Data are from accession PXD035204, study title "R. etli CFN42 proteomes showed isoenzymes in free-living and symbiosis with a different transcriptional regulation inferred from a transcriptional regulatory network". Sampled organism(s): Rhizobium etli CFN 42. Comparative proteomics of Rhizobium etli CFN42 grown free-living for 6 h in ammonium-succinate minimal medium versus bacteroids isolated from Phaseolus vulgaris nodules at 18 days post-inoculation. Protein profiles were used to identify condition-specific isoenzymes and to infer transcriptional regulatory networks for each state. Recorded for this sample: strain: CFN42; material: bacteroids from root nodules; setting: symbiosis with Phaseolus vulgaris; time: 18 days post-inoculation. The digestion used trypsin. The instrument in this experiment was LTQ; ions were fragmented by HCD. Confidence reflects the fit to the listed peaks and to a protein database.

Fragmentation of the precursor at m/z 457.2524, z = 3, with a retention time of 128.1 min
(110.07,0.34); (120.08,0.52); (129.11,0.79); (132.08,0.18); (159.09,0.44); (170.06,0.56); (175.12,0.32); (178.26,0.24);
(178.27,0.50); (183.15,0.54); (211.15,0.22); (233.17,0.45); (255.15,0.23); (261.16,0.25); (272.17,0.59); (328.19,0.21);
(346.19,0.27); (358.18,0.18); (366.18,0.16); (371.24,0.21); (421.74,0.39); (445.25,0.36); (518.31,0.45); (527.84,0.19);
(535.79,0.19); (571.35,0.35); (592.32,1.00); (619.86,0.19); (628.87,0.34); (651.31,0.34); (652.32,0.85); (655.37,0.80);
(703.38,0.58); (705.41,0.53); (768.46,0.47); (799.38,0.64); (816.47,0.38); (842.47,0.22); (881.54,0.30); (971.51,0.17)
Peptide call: WIVEHLFVGNR, near certain, 99%
Formula: C65H96N18O15
Monoisotopic mass: 1368.7303 Da
Precursor error: +3.7 ppm
Intensity explained: 36%
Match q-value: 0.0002
Species: Rhizobium etli
Precursor neutral mass: 1368.735 Da
Residues whose order the peaks leave open: W1-I2, G9-N10
Labelled peaks:
(110.07,0.34) H immonium; (120.08,0.52) F immonium; (129.11,0.79) ?; (132.08,0.18) ?; (159.09,0.44) W immonium; (170.06,0.56) ?; (175.12,0.32) y1+; (178.26,0.24) ?;
(178.27,0.50) ?; (183.15,0.54) ?; (211.15,0.22) ?; (233.17,0.45) ?; (255.15,0.23) ?; (261.16,0.25) ?; (272.17,0.59) a2+; (328.19,0.21) ?;
(346.19,0.27) y3+; (358.18,0.18) ?; (366.18,0.16) VEH internal; (371.24,0.21) a3+; (421.74,0.39) y7++; (445.25,0.36) y4+; (518.31,0.45) ?; (527.84,0.19) ?;
(535.79,0.19) y9++; (571.35,0.35) ?; (592.32,1.00) y5+; (619.86,0.19) ?; (628.87,0.34) ?; (651.31,0.34) ?; (652.32,0.85) ?; (655.37,0.80) ?;
(703.38,0.58) ?; (705.41,0.53) y6+; (768.46,0.47) ?; (799.38,0.64) ?; (816.47,0.38) ?; (842.47,0.22) y7+; (881.54,0.30) ?; (971.51,0.17) y8+